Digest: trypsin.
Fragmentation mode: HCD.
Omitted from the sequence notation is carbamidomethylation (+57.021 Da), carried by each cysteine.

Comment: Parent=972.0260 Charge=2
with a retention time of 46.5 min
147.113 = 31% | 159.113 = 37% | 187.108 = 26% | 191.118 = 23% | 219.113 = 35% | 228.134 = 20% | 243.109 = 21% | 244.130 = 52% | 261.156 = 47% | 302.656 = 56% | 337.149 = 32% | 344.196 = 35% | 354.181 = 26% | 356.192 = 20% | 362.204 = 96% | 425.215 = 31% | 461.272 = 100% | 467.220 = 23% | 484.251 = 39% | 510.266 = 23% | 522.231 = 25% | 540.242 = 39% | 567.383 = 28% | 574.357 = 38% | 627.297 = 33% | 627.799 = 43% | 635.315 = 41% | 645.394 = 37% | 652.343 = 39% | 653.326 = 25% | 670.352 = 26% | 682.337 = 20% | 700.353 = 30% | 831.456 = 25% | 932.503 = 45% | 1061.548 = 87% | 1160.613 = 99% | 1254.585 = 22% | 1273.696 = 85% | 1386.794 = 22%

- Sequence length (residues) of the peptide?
  20 residues.

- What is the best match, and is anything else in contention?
    SVGAGANLLVETADAIVTNK: very high, 99%

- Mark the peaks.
  - y1, 147.113
- a2, 159.113
- b2, 187.108
- int. NL, 228.134
- int. GAN, 243.109
- b3, 244.130
- y2, 261.156
- y3-H2O, 344.196
- b5-H2O, 354.181
- int. GANL, 356.192
- y3, 362.204
- b6-H2O, 425.215
- y4, 461.272
- b7-NH3, 540.242
- y5, 574.357
- y6, 645.394
- b8-H2O, 652.343
- b8-NH3, 653.326
- b8, 670.352
- y8, 831.456
- y9, 932.503
- y10, 1061.548
- y11, 1160.613
- y12, 1273.696
- y13, 1386.794

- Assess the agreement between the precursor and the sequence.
  The calculated m/z comes out at 972.0258, for an error of +0.2 ppm.